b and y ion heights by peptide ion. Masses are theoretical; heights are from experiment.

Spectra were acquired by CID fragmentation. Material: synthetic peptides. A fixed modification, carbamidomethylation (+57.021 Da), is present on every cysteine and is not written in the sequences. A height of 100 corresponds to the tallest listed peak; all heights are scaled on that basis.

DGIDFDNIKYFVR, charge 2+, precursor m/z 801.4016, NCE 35
274.187	2	y2
286.140	2	b3
401.167	4	b4
421.256	11	y3
470.274	4	y7 2+
509.746	1	b9 2+
527.788	3	y8 2+
548.235	3	b5
584.319	29	y4
591.277	2	b10 2+
601.322	26	y9 2+
658.835	37	y10 2+
663.262	6	b6
664.812	4	b11 2+
712.414	30	y5
714.346	9	b12 2+
715.377	8	y11 2+
743.888	100	y12 2+
777.305	5	b7
825.498	7	y6
890.389	9	b8
939.541	19	y7
1018.484	2	b9
1054.568	20	y8
1181.547	4	b10
1201.636	9	y9
1316.663	9	y10
1328.616	1	b11
1427.684	3	b12

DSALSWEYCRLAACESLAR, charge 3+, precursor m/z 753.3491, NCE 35
359.240	7	y3
439.213	8	y8 2+
446.272	16	y4
474.219	1	b5
495.755	9	y9 2+
575.315	6	y5
634.772	38	b10 2+
660.299	3	b6
691.314	34	b11 2+
726.832	60	b12 2+
735.345	23	y6
842.366	1	b14 2+
877.420	100	y8
892.914	4	y14 2+
906.888	15	b15 2+
950.404	10	b16 2+
990.504	44	y9
992.972	24	y16 2+
1006.946	11	b17 2+
1042.464	1	b18 2+
1268.536	6	b10
1381.620	6	b11

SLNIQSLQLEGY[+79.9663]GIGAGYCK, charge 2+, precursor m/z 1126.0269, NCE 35
428.250	11	b4
470.207	9	y3
527.228	37	y4
556.309	9	b5
563.225	1	y10 2+
598.265	20	y5
627.747	5	y11 2+
643.341	11	b6
655.287	100	y6
684.289	5	y12 2+
748.318	4	y13 2+
756.425	14	b7
768.371	25	y7
804.860	4	y14 2+
825.392	91	y8
848.376	10	y15 2+
884.484	18	b8
912.405	13	y16 2+
968.947	25	y17 2+
997.568	31	b9
1025.969	22	y18 2+
1068.422	25	y9
1082.511	26	y19 2+
1183.632	7	b11
1254.486	28	y11
1367.570	88	y12
1426.661	38	b12
1483.683	14	b13
1495.629	18	y13
1596.767	67	b14
1608.713	24	y14
1653.788	14	b15
1695.745	42	y15
1724.825	23	b16
1781.847	4	b17
1823.803	5	y16
1944.910	13	b18

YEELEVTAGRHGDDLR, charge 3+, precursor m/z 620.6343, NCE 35
202.119	9	y3 2+
259.632	1	y4 2+
288.203	63	y2
293.113	27	b2
356.672	1	y6 2+
403.230	6	y3
422.156	14	b3
434.723	2	y7 2+
463.234	9	y8 2+
498.752	8	y9 2+
518.257	2	y4
535.240	8	b4
549.276	30	y10 2+
575.278	7	y5
598.810	33	y11 2+
643.312	4	b11 2+
663.331	41	y12 2+
664.282	32	b5
671.823	3	b12 2+
712.337	5	y6
719.873	37	y13 2+
729.336	4	b13 2+
763.351	3	b6
784.395	100	y14 2+
786.850	99	b14 2+
843.392	2	b15 2+
848.916	34	y15 2+
864.399	1	b7
935.436	2	b8
1148.558	2	b10

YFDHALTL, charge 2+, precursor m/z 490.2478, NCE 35
233.150	59	y2
311.139	8	b2
346.234	2	y3
374.177	2	b6 2+
408.716	3	y7 2+
417.271	2	y4
424.701	44	b7 2+
426.166	3	b3
554.330	2	y5
563.225	4	b4
634.262	7	b5
669.357	26	y6
747.346	100	b6
816.425	4	y7
848.394	82	b7

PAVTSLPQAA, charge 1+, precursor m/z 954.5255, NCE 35
268.166	3	b3
369.213	21	b4
386.203	95	y4
456.245	11	b5
499.287	14	y5
569.329	100	b6
586.320	5	y6
666.382	5	b7
687.367	9	y7
786.436	7	y8
794.441	17	b8
865.478	76	b9

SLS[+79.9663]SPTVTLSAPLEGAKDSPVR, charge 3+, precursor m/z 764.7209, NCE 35
458.272	9	y4
573.299	2	y5
584.820	13	y11 2+
620.338	9	y12 2+
653.254	7	b6
663.854	27	y13 2+
701.394	9	y6
720.396	24	y14 2+
752.323	7	b7
770.920	11	y15 2+
772.431	2	y7
820.454	4	y16 2+
829.453	4	y8
870.978	9	y17 2+
919.505	100	y18 2+
958.495	4	y9
963.021	11	y19 2+
1046.520	38	y20 2+
1053.486	2	b10
1168.632	4	y11

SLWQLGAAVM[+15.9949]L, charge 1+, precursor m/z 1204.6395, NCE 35
515.261	10	b4
520.280	16	y5
577.301	10	y6
628.345	16	b5
685.367	10	b6
690.385	35	y7
756.404	52	b7
818.444	3	y8
827.441	42	b8
926.509	100	b9
1004.523	23	y9
1073.545	32	b10

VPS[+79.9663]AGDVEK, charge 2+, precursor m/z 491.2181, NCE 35
197.128	5	b2
276.155	2	y2
364.127	1	b3
375.224	5	y3
393.157	9	y7 2+
441.684	100	y8 2+
547.272	2	y5
607.212	4	b6
618.309	2	y6
706.281	2	b7
785.308	6	y7
835.323	2	b8
882.360	2	y8

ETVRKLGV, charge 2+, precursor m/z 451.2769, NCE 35
175.108	14	y2
288.192	7	y3
364.227	36	b6 2+
386.756	57	y7 2+
392.737	100	b7 2+
416.287	7	y4
572.388	7	y5
614.362	21	b5
671.456	14	y6
727.446	21	b6